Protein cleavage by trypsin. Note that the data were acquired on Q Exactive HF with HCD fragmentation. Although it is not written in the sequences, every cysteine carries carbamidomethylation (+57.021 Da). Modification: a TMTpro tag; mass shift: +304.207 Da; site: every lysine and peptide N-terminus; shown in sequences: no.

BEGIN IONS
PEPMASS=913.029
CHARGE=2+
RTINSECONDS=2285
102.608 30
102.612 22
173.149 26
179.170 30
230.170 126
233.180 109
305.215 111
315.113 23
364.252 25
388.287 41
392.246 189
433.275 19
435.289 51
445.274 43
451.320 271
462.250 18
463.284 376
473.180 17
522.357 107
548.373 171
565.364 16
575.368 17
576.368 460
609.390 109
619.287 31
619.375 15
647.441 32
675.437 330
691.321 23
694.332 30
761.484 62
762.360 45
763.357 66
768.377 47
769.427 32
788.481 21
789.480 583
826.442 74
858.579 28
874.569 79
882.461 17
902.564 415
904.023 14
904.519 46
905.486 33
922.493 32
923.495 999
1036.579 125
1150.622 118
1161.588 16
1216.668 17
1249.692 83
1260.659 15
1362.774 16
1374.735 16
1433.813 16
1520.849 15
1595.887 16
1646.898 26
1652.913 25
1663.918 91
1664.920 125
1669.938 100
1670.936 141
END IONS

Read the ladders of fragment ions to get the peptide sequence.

The precursor m/z of 913.029 at charge 2+ translates to a neutral mass of 1824.043 Da.

y ladder from the C-terminus, baseline water + proton = 19.018:
y1 451.320: +432.302 = K(+304.21)
y2 522.357: +71.037 = A
y3 609.390: +87.033 = S
y4 769.427: +160.037 = C(+57.02)
y5 826.442: +57.015 = G
y6 923.495: +97.053 = P
y7 1036.579: +113.084 = L/I
y8 1150.622: +114.043 = N
y9 1249.692: +99.070 = V
y10 1362.774: +113.082 = L/I
y11 1433.813: +71.039 = A
Remainder from the last y ion to MH+: 391.24 = S with the terminal +304.21

The b ladder begins at 1.007 (a proton) and is read from the N-terminus:
b1 392.246: +391.239 = S with the terminal +304.21
b2 463.284: +71.038 = A
b3 576.368: +113.084 = L/I
b4 675.437: +99.069 = V
b5 789.480: +114.043 = N
b6 902.564: +113.084 = L/I
b(n) 1216.668: +314.104 = an unread stretch
b(n) 1374.735: +158.067 = a gap that fits A + S, or G + T (order open)
Taking water and the last b ion from MH+ leaves 432.31 = K(+304.21)

With a calculated mass of 1824.042 Da, SAIVNLPGCSAK is the matched peptide. These steps cannot tell L from I.

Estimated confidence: secure, 99%
Peak annotations: y6 = 923.495, b5 = 789.480, b3 = 576.368, b6 = 902.564, b2 = 463.284, b4 = 675.437, y1 = 451.320, b1 = 392.246, a3 = 548.373, y7 = 1036.579, y8 = 1150.622, tag ion = 305.215, y3 = 609.390, y2 = 522.357, y9 = 1249.692, a6 = 874.569, y5 = 826.442, a5 = 761.484, a2 = 435.289, parent-NH3++ = 904.519, b2-H2O = 445.274, y6-H2O = 905.486, y4 = 769.427, a4 = 647.441, a1 = 364.252, int. PGC = 315.113, y6++ = 462.250, b9 = 1216.668, int. PGCSA = 473.180, b11 = 1374.735, y11 = 1433.813, y10 = 1362.774, parent-H2O++ = 904.023